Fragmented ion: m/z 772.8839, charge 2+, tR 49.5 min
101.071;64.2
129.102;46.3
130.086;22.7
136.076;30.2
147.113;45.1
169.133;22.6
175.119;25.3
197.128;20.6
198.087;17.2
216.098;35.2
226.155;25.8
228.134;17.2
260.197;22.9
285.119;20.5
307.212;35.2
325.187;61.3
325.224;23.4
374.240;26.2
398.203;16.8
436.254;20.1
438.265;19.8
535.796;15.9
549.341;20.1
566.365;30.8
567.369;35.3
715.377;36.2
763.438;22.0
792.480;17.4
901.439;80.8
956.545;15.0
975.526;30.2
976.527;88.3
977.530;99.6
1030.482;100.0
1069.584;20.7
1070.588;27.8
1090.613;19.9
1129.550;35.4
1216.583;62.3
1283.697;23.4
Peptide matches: {"ISQSVEGEYTYLR": 0.99}
Protein: FACT complex subunit spt16 (dre4, Q8IRG6)
Location: 563-575
Cleavage: one end was not made by the enzyme
Fragment ions: 101.07 imm. Q | 136.08 imm. Y | 175.12 y1 | 398.20 b4-H2O | 715.38 y5 | 901.44 y7 | 1030.48 y8 | 1129.55 y9 | 1216.58 y10

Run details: The sample was sourced from Drosophila melanogaster. The protease here was trypsin. Recorded with HCD fragmentation (instrument: Q Exactive).